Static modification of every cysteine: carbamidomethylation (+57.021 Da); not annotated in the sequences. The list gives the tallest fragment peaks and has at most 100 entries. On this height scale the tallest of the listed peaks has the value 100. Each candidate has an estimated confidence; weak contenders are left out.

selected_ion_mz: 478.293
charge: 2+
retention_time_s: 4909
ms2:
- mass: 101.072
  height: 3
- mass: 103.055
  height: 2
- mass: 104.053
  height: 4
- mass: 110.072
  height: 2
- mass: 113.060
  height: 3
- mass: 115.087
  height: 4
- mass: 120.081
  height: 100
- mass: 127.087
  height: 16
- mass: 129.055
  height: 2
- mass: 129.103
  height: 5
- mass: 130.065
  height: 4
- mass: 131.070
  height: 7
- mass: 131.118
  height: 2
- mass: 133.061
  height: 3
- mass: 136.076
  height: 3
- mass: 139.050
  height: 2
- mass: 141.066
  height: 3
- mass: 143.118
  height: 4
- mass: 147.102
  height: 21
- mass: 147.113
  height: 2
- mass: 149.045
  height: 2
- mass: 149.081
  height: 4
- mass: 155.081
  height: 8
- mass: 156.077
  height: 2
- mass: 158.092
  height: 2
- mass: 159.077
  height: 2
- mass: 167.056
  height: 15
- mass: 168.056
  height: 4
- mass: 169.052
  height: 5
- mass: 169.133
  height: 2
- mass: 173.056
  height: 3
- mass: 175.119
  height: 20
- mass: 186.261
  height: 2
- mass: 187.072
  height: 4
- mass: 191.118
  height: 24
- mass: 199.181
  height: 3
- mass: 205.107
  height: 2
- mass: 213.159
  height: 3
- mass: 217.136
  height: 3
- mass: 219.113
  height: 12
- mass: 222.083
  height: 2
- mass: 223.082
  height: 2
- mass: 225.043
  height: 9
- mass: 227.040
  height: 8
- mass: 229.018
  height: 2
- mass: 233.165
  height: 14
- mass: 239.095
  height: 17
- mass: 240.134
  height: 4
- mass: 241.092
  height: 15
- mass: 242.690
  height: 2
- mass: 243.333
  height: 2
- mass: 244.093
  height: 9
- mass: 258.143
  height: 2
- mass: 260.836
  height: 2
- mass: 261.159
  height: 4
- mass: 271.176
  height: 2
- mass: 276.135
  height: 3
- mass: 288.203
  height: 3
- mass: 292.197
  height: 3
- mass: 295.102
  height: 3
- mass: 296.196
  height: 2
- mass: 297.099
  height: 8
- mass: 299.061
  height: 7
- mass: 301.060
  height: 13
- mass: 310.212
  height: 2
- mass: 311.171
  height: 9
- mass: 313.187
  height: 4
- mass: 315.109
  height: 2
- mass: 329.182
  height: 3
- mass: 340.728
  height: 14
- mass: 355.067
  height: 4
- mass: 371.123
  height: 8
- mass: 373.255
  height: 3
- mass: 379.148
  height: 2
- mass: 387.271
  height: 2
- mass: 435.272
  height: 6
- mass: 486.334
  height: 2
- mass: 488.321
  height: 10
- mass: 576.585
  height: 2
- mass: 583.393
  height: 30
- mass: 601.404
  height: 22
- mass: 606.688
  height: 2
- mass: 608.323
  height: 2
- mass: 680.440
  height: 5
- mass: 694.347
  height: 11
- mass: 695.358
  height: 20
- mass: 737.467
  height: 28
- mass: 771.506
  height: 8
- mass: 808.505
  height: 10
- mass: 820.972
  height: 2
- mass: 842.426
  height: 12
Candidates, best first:
1) FAGPPLVVR 99%
Mods: none
Formula: C46H74N12O10
Calculated mass: 954.5651 Da
Explained intensity: 38%
Cleavages seen: 6 of 8
Species: Chlamydomonas reinhardtii
Explained peaks:
  175.119 y1
  373.255 y3
  583.393 y5
  292.197 y5++
  680.440 y6
  340.728 y6++
  737.467 y7
  808.505 y8
  219.113 b2
  276.135 b3
  158.092 y1-NH3
  191.118 a2
  310.212 int. PLV
  120.081 F immonium

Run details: organism=Chlamydomonas reinhardtii. Sample details: strain: 21gr (CC-1690, mt+); genotype: wild type; material: cilia. Protease: trypsin. Fragmentation was carried out by HCD, with Q Exactive HF as the instrument.